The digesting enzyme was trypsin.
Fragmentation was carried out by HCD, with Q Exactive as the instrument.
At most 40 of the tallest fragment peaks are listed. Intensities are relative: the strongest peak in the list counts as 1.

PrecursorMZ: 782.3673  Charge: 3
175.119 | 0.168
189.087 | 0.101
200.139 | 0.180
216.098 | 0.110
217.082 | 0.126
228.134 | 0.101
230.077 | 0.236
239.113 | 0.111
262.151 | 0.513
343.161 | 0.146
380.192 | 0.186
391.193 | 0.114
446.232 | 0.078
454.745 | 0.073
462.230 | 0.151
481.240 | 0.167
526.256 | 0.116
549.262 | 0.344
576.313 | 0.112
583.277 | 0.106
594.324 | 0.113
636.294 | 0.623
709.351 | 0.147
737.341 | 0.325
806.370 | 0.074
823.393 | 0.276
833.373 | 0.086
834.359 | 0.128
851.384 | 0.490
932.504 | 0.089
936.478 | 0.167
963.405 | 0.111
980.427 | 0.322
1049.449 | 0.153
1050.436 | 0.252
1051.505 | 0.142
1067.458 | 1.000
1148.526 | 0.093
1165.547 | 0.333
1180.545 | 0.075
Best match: LEHTIDNLDNISENTSSAESR
Confidence: confident
Could also be: none close
Mods: none | Monoisotopic mass: 2344.0779 Da | Precursor mass error: +0.9 ppm | Bonds covered: 18 of 20 | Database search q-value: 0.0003
Assignments: 175.119 [y1], 189.087 [int. TS], 200.139 [int. NL-CO], 216.098 [int. NT], 217.082 [int. SE], 228.134 [int. NL], 230.077 [int. DN], 239.113 [int. HT], 262.151 [y2], 343.161 [int. IDN], 380.192 [b3], 391.193 [y3], 462.230 [y4], 481.240 [b4], 526.256 [b9++], 549.262 [y5], 576.313 [b5-H2O], 583.277 [b10++], 594.324 [b5], 636.294 [y6], 709.351 [b6], 737.341 [y7], 806.370 [b7-NH3], 823.393 [b7], 833.373 [y8-H2O], 834.359 [y8-NH3], 851.384 [y8], 936.478 [b8], 963.405 [y9-NH3], 980.427 [y9], 1049.449 [y10-H2O], 1050.436 [y10-NH3], 1051.505 [b9], 1067.458 [y10], 1148.526 [b10-NH3], 1165.547 [b10], 1180.545 [y11]